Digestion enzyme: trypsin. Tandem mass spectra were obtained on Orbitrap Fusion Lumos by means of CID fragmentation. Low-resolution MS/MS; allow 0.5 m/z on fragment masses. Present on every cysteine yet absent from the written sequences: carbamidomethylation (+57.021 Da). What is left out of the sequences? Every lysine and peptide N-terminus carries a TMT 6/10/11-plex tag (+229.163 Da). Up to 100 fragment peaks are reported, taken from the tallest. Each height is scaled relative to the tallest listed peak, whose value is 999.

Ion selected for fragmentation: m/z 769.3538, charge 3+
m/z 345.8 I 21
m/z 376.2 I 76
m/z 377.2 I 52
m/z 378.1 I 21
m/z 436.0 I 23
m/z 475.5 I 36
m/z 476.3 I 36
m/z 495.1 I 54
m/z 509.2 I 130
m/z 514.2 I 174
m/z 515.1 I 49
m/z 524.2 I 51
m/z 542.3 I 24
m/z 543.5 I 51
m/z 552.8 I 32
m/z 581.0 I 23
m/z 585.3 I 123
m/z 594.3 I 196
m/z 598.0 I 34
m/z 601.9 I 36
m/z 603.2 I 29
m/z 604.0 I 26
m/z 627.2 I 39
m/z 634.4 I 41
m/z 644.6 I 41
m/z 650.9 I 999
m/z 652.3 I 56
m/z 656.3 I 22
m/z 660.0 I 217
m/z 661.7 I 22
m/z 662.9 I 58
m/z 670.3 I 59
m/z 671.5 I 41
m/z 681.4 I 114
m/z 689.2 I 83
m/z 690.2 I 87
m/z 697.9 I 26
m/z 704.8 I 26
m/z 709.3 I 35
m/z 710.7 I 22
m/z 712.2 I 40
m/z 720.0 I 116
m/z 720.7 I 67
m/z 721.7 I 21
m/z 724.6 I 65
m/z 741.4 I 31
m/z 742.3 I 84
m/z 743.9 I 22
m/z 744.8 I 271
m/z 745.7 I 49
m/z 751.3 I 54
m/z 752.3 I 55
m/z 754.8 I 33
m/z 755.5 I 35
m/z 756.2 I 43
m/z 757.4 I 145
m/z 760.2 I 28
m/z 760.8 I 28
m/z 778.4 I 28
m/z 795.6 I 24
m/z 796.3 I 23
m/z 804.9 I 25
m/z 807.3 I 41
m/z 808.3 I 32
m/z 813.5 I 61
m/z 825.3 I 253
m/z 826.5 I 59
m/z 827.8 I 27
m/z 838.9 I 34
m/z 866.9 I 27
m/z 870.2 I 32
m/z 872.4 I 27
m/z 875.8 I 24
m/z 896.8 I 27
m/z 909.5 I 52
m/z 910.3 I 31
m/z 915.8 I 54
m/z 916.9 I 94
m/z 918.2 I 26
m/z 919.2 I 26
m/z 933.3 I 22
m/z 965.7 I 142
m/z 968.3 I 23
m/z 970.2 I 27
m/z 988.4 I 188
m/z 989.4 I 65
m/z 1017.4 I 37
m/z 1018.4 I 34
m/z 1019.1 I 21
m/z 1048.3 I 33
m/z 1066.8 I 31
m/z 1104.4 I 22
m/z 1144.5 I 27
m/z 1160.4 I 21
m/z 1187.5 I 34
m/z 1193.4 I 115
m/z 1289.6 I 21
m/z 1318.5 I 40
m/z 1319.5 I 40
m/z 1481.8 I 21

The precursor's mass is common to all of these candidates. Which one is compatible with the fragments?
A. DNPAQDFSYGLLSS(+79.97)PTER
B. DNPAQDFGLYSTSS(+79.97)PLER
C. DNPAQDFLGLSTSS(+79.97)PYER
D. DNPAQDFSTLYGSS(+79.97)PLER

Pick D, DNPAQDFSTLYGSS(+79.97)PLER. Matches among the b and y ions: 9 for A, 9 for B, 8 for C and 15 for D.

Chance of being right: 0.98
Fragment matches: b7++ at 509.2, y4+ at 514.2, y4+ M+1 at 515.1, b9-H2O++ at 594.3, b4+ at 627.2, b10-H2O++ at 650.9, b10++ at 660.0, y6-H3PO4+ at 670.3, y5+ at 681.4, y7+ at 825.3, b6+ at 870.2, y8+ at 988.4, y8+ M+1 at 989.4, y11+ at 1289.6, b10+ at 1318.5, b10+ M+1 at 1319.5